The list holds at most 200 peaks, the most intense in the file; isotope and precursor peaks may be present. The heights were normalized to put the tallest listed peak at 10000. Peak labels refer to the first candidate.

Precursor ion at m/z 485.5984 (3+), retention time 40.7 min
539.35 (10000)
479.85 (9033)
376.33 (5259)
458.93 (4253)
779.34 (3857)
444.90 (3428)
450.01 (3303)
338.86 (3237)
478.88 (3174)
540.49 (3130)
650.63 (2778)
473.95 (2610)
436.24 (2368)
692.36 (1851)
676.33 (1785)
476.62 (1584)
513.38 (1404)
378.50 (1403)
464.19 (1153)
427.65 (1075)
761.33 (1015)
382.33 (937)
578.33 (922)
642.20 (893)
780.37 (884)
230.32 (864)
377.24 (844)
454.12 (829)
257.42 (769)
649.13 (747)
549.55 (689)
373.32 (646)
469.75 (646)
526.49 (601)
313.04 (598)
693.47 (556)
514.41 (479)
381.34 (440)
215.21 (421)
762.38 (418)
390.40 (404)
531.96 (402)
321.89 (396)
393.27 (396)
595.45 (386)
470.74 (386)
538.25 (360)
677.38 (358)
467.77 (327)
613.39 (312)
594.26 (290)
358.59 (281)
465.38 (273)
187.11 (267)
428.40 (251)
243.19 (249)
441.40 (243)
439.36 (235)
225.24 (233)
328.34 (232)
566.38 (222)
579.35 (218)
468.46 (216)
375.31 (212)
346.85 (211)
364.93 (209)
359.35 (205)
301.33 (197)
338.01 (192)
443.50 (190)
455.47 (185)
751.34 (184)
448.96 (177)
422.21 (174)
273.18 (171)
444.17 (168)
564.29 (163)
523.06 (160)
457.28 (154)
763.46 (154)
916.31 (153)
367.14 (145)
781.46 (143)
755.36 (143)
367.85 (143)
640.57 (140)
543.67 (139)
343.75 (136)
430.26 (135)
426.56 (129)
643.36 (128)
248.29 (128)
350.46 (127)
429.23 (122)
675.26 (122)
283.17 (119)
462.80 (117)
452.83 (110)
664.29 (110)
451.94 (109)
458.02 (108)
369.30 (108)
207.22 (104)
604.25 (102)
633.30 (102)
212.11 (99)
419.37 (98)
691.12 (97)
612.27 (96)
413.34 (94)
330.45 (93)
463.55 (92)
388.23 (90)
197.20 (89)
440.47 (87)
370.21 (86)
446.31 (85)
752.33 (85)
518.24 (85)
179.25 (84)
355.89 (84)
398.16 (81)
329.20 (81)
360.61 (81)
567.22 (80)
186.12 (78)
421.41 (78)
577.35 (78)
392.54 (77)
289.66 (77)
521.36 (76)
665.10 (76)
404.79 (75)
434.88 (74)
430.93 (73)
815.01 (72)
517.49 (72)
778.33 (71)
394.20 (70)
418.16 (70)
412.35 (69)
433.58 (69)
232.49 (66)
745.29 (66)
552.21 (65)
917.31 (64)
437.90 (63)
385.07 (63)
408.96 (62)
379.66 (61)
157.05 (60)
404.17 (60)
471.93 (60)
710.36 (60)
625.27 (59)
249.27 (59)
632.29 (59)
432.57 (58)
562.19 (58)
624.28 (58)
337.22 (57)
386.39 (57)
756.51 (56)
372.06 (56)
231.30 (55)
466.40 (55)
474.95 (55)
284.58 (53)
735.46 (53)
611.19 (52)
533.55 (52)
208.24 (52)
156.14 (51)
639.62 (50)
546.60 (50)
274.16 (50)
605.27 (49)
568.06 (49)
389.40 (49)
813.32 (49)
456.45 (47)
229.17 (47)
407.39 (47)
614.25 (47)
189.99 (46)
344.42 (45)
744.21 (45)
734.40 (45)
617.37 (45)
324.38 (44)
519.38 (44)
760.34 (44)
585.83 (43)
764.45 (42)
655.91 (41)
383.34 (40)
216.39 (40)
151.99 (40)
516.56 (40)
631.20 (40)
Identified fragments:
m/z 338.86: y3++
m/z 346.85: b4++
m/z 376.33: y1+
m/z 377.24: y1+ iso1
m/z 382.33: y4++
m/z 393.27: b1+
m/z 394.20: b1+ iso1
m/z 436.24: a2+
m/z 439.36: y5++
m/z 458.93: b6++
m/z 464.19: b2+
m/z 465.38: b2+ iso1
m/z 479.85: precursor-H2O+++
m/z 539.35: y2+
m/z 578.33: b3+
m/z 579.35: b3+ iso1
m/z 676.33: y3+
m/z 677.38: y3+ iso1
m/z 692.36: b4+
m/z 693.47: b4+ iso1
m/z 761.33: b5-H2O+
m/z 779.34: b5+
m/z 780.37: b5+ iso1
Candidate: [TMT6plex]-YANNSHYK[TMT6plex] (0.99)
Molecular formula: C60[13C]8H101N15[15N]2O18 | Monoisotopic mass: 1453.7720 Da | Precursor mass error: +1.0 ppm | Backbone bonds with an ion: 7 of 7 | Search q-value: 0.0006 | Residues the ladder does not order: none

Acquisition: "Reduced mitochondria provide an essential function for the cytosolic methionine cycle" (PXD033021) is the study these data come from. Material from Paratrimastix pyriformis was analysed. The protease here was trypsin. Acquisition details: instrument Orbitrap Fusion, fragmentation CID. The fragment scans are low resolution (about ±0.5 m/z).